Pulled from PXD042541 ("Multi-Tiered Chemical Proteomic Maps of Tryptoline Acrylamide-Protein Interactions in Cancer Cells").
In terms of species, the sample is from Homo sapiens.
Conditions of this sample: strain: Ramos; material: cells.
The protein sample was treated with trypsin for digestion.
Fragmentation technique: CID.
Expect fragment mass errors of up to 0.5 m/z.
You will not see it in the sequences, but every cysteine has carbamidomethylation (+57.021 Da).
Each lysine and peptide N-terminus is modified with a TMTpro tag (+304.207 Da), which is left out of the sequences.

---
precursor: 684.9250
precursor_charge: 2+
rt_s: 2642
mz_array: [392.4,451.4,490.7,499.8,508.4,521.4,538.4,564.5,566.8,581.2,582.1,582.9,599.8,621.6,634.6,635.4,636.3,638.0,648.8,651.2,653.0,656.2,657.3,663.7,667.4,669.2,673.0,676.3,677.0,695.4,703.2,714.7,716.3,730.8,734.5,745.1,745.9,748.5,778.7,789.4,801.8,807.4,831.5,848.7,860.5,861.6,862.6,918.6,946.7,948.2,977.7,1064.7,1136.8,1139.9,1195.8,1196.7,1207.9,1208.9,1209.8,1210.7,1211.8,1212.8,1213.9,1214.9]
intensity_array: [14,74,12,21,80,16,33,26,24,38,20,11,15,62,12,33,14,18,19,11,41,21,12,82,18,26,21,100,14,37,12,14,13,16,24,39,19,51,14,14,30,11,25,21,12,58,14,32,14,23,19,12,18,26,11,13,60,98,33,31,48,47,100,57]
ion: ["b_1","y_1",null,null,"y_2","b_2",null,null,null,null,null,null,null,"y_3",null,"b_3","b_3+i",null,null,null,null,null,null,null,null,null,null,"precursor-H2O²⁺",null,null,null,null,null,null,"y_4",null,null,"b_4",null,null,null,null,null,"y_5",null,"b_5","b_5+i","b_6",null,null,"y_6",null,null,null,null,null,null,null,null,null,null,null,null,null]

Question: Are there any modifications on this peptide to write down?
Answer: The answer is no.

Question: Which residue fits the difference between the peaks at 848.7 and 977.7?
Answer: Measured gap 129.0 versus residue mass 129.0: a match to glutamate (E).

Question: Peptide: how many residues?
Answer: It has 7 residues.

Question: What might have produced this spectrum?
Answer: SENLLGK, high

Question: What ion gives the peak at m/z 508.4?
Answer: For m/z 508.4, the assignment is y_2: the last 2 residues (GK), charge 1+.

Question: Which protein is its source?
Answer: Proliferation marker protein Ki-67 (MKI67, P46013), residues 780 to 786 (not unique: other genes encoding it, 1).

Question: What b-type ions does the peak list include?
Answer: b1, b2, b3, b4, b5 and b6.

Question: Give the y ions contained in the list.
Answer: y1, y2, y3, y4, y5 and y6.